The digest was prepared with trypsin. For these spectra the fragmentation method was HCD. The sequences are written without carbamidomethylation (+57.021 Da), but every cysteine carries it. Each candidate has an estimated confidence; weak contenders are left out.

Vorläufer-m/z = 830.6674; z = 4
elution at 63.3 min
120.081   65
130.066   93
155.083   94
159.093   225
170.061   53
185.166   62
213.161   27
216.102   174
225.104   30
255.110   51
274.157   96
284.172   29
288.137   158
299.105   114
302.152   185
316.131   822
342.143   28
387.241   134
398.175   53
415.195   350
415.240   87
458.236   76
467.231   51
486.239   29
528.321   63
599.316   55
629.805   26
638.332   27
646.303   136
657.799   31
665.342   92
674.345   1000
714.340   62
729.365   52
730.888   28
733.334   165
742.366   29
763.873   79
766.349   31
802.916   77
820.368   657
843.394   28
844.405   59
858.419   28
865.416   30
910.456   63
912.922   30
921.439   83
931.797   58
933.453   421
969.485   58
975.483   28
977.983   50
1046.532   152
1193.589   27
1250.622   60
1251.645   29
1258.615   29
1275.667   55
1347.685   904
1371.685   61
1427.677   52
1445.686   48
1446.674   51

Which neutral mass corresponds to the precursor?
3318.640 Da, which is the difference m/z − 1.00728 multiplied by 4.

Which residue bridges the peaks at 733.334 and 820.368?
The residue mass of serine (S) is 87.032, which matches the gap of 87.034.

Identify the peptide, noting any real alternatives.
* WEVIAEDGTKEIESQGSIPGFLISSGMSSHK	firm

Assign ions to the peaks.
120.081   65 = imm. F
130.066   93 = n/a
155.083   94 = PG internal
159.093   225 = imm. W
170.061   53 = n/a
185.166   62 = VI-28 internal
213.161   27 = VI internal
216.102   174 = y(6)^3
225.104   30 = n/a
255.110   51 = n/a
274.157   96 = n/a
284.172   29 = y(2)
288.137   158 = a(2)
299.105   114 = n/a
302.152   185 = PGF internal
316.131   822 = b(2)
342.143   28 = n/a
387.241   134 = n/a
398.175   53 = n/a
415.195   350 = b(3)
415.240   87 = n/a
458.236   76 = y(4)
467.231   51 = y(9)^2
486.239   29 = n/a
528.321   63 = PGFLI internal
599.316   55 = b(5)
629.805   26 = b(11)^2
638.332   27 = n/a
646.303   136 = y(6)
657.799   31 = n/a
665.342   92 = y(13)-18^2
674.345   1000 = y(13)^2
714.340   62 = n/a
729.365   52 = n/a
730.888   28 = y(14)^2
733.334   165 = y(7)
742.366   29 = b(13)-17^2
763.873   79 = n/a
766.349   31 = n/a
802.916   77 = y(16)^2
820.368   657 = y(8)
843.394   28 = b(7)
844.405   59 = n/a
858.419   28 = b(15)^2
865.416   30 = n/a
910.456   63 = y(18)^2
912.922   30 = n/a
921.439   83 = b(17)-18^2
931.797   58 = n/a
933.453   421 = y(9)
969.485   58 = n/a
975.483   28 = n/a
977.983   50 = b(18)-18^2
1046.532   152 = y(10)
1193.589   27 = y(11)
1250.622   60 = y(12)
1251.645   29 = n/a
1258.615   29 = b(11)
1275.667   55 = n/a
1347.685   904 = y(13)
1371.685   61 = b(12)
1427.677   52 = n/a
1445.686   48 = n/a
1446.674   51 = n/a

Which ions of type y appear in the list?
y2, y4, y6, y7, y8, y9, y10, y11, y12, y13, y14, y16 and y18.

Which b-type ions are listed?
b2, b3, b5, b7, b11, b12 and b15.

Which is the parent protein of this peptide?
Transcription initiation factor TFIID subunit 7-like (TAF7L, Q5H9L4), residues 280 to 310.